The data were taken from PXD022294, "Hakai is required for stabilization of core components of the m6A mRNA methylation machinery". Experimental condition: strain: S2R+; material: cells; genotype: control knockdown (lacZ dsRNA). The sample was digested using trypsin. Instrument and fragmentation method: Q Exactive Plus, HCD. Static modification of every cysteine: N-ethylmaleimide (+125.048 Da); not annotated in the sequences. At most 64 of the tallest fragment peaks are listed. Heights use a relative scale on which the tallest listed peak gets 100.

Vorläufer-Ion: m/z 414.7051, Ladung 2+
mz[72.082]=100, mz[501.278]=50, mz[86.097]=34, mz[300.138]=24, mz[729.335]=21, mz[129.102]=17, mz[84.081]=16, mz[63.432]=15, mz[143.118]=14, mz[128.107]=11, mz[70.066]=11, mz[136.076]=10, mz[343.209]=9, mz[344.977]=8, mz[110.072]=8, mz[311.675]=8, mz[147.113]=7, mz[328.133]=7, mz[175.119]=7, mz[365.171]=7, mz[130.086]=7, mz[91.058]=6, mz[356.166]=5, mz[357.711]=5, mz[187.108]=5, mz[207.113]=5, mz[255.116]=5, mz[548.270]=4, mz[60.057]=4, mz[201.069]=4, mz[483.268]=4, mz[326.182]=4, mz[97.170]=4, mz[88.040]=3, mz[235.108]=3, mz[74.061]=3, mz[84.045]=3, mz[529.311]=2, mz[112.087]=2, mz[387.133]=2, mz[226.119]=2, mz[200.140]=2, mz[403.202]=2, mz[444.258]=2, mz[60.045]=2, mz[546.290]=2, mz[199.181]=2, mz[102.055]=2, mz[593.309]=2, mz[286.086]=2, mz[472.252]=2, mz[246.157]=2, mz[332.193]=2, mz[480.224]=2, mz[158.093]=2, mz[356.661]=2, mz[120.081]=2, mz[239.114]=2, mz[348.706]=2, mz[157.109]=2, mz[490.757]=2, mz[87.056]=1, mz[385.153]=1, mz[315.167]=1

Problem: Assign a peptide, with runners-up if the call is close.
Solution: VCGTPAR [99%]

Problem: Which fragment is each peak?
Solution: {"175.119": "y1", "246.157": "y2", "343.209": "y3", "444.258": "y4", "501.278": "y5", "729.335": "y6", "365.171": "y6^2+", "328.133": "b2", "385.153": "b3", "157.109": "y1-H2O", "158.093": "y1-NH3", "326.182": "y3-NH3", "483.268": "y5-H2O", "356.166": "y6-H2O^2+", "356.661": "y6-NH3^2+", "300.138": "a2", "286.086": "internal CG", "387.133": "internal CGT", "70.066": "immonium P", "72.082": "immonium V", "74.061": "immonium T", "112.087": "immonium R-NH3"}

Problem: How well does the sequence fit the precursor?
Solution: The m/z should be 414.7053 in theory, so the error is -0.4 ppm.

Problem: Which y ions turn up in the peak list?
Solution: y1, y2, y3, y4, y5 and y6.